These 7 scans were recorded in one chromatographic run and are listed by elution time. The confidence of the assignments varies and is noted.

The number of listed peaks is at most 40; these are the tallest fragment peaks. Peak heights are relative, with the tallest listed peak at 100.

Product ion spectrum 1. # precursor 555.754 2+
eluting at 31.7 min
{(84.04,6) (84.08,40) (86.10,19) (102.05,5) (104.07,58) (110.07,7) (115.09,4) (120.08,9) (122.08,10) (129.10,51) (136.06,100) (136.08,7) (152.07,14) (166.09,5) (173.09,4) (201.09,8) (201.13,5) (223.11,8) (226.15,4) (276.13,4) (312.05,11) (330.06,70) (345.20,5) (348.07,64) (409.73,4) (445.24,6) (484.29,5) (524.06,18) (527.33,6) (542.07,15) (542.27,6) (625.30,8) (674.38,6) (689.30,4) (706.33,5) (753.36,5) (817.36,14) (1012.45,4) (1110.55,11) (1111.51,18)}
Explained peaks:
y1: 166.09
b5: 542.27
b6: 689.30
b7: 817.36
y2-H2O: 276.13
b6-CH4SO: 625.30
b7-CH4SO: 753.36
a2: 115.09
imm Q-NH3: 84.04
imm F: 120.08
Peptide: AARQDM[Oxidation]QQF, 90%
From protein: Glypican-5 (GPC5, P78333); Observed mass: 1109.493 Da; Order not fixed by the main ion series: A1-D5

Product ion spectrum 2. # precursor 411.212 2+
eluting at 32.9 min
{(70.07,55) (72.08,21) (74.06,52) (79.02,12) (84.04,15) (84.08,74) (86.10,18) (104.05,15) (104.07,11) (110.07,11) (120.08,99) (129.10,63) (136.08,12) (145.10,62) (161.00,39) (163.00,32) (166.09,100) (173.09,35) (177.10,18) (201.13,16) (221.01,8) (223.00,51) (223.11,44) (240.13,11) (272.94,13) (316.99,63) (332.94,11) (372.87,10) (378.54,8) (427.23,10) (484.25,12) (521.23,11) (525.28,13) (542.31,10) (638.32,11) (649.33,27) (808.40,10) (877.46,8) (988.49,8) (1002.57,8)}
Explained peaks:
y1: 166.09
y2: 223.11
y6: 521.23
y7: 649.33
b2: 173.09
b8-H2O: 638.32
a1: 74.06
a2: 145.10
imm P: 70.07
imm K-NH3: 84.08
imm F: 120.08
Peptide: TAKGPGSGF, 98%
From protein: CCR4-NOT transcription complex subunit 4 (CNOT4, O95628); Observed mass: 820.409 Da; Order not fixed by the main ion series: T1-A2, G4-S7

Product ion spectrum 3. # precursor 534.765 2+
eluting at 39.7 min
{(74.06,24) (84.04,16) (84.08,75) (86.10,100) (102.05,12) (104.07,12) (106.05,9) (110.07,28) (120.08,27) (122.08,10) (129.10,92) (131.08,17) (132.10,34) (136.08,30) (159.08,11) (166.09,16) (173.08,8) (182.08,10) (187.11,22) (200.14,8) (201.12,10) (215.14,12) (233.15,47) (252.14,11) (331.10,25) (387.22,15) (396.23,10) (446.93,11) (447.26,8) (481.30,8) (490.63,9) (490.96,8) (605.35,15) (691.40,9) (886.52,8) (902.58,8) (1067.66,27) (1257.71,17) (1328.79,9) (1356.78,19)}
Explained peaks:
y1: 132.10
y2: 233.15
b2: 159.08
y2-H2O: 215.14
a2: 131.08
imm T: 74.06
imm E-H2O: 84.04
imm K-NH3: 84.08
imm L/I: 86.10
imm E: 102.05
imm Y: 136.08
Peptide: SAKEQYETL, 65%; TAPSSSAYATL, 5%; none of these, 30%
Another sequence also explains some of the peaks.
Observed mass: 1067.515 Da

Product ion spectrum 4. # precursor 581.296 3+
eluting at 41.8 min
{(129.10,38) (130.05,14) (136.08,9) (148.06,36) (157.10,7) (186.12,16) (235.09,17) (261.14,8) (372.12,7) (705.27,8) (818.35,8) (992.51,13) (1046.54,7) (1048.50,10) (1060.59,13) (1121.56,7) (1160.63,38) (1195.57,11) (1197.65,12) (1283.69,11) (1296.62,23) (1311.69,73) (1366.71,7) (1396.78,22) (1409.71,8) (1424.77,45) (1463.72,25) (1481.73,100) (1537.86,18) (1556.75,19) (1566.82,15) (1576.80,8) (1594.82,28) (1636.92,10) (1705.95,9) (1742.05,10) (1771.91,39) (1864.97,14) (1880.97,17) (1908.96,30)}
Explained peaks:
y1: 148.06
y2: 261.14
y12: 1556.75
b2: 186.12
b11: 1366.71
b12: 1481.73
b13: 1594.82
y1-H2O: 130.05
y8-H2O: 1048.50
b12-H2O: 1463.72
b13-H2O: 1576.80
a13: 1566.82
imm Y: 136.08
Peptide: GKTFLEKRYNEDLE, 90%
From protein: Proteasome subunit alpha type-2 (PSMA2, P25787); Observed mass: 1740.866 Da; Order not fixed by the main ion series: G1-K2, T3-E11

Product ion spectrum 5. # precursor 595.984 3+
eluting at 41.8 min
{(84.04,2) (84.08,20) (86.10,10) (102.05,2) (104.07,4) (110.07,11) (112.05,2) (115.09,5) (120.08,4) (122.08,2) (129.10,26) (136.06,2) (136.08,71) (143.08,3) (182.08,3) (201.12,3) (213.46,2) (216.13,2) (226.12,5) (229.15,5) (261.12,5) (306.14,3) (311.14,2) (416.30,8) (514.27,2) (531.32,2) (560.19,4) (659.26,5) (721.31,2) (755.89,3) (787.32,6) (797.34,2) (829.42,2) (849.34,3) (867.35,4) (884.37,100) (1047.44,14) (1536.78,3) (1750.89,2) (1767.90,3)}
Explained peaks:
y3: 416.30
y4: 531.32
y12++: 755.89
y13++: 829.42
imm E-H2O: 84.04
imm K-NH3: 84.08
imm L/I: 86.10
imm E: 102.05
imm F: 120.08
imm Y: 136.08
Peptide: KFTSKEYEEIDKRI, 90%
From protein: Phospholipid-transporting ATPase IF (ATP11B, Q9Y2G3); Observed mass: 1784.930 Da; Order not fixed by the main ion series: T3-I10, K12-I14

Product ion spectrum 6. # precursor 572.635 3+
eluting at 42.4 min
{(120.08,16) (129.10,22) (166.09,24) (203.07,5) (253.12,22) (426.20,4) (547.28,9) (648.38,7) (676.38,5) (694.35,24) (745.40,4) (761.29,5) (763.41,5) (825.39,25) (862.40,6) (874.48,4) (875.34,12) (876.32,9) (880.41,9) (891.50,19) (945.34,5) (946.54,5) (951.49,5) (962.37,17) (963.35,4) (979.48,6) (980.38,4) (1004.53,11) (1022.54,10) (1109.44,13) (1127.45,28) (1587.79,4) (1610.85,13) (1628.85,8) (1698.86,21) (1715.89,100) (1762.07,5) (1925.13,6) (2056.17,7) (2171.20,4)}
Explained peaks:
y5: 547.28
y6: 694.35
y7: 825.39
y13: 1587.79
b5: 676.38
b6: 763.41
b7: 891.50
b8: 1022.54
b13: 1610.85
y2-H2O: 203.07
b6-H2O: 745.40
b7-NH3: 874.48
b8-H2O: 1004.53
a5: 648.38
precursor: 1715.89
imm F: 120.08
Peptide: KDRYISKMFLRGDS, 99%
From protein: Small nuclear ribonucleoprotein Sm D2 (SNRPD2, P62316); Observed mass: 1714.883 Da; Order not fixed by the main ion series: D2-I5, L10-D13

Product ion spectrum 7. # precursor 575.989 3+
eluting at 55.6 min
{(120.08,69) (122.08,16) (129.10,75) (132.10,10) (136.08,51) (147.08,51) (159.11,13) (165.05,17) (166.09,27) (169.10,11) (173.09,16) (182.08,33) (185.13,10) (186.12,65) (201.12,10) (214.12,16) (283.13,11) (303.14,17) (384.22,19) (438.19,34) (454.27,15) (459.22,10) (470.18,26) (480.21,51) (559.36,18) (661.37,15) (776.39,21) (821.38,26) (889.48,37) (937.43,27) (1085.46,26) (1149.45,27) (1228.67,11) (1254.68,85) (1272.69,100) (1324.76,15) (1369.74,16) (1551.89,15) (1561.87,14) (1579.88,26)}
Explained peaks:
y2: 147.08
y5: 454.27
b7: 661.37
b8: 776.39
b9: 889.48
b13: 1272.69
b14: 1369.74
b16: 1579.88
b13-H2O: 1254.68
b16-H2O: 1561.87
a16: 1551.89
KPGT internal: 384.22
imm F: 120.08
Peptide: KAFGSGIDIKPGTPPIAG, 90%
From protein: Protein PRRC2C (PRRC2C, Q9Y520); Observed mass: 1724.945 Da; Order not fixed by the main ion series: K1-I7, K10-T13, P15-I16, A17-G18

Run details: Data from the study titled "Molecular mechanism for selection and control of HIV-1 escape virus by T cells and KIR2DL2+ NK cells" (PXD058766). The study's record names Homo sapiens and Human immunodeficiency virus 1. Sample details: strain: CD4.221-C*12:02; material: B lymphoblastoid cells; treatment: HIV-1 NL4-3 infection; genotype: virus wild type; time: 3 days post infection; extract: HLA class I peptides (W6/32 immunoprecipitation); fraction: odd fraction pool. Protease: none. The instrument was Q Exactive HF.